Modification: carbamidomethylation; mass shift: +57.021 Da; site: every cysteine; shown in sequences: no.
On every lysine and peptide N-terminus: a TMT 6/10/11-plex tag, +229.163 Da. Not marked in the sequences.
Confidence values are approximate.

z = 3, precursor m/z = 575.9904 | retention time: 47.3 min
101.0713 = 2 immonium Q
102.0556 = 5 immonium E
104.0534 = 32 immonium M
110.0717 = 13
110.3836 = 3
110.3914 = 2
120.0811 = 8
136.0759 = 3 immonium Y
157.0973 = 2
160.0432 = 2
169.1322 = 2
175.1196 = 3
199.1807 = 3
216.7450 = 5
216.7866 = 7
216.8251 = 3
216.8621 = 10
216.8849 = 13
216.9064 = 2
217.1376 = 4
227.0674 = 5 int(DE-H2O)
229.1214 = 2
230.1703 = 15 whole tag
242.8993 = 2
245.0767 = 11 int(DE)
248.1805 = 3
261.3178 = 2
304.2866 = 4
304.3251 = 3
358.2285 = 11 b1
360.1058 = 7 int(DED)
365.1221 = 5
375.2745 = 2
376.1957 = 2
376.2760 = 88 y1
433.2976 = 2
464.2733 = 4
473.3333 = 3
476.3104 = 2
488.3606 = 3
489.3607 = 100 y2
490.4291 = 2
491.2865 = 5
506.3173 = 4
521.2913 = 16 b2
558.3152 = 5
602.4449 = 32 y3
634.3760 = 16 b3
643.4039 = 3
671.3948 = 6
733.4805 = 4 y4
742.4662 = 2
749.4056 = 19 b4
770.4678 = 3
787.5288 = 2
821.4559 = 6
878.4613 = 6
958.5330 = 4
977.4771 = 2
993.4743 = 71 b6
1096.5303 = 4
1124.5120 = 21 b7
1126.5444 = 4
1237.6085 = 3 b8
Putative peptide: QYLDEDMLLK
Assignment confidence: 0.99
Modifications: only the fixed ones
Chemical formula: C72[13C]8H130N14[15N]2O23S
Monoisotopic mass: 1724.9425 Da
Explained intensity: 72%
Bonds covered: 8 of 9
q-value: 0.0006
Protein's organism: Rattus norvegicus
Neutral mass: 1724.949 Da
Residues the ladder does not order: E5-D6

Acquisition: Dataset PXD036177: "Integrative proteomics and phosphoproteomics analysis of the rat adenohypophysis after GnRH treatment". In terms of species, the sample is from Rattus norvegicus. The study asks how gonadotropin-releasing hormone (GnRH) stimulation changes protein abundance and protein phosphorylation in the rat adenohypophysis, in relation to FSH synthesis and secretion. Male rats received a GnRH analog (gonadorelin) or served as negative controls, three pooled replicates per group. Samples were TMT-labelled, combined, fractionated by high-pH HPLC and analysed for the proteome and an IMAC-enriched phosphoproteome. Recorded for this sample: material: adenohypophysis; multiplexed conditions: negative control and GnRH (gonadorelin) treated. The digest was prepared with trypsin. Note that the data were acquired on Q Exactive HF with HCD fragmentation.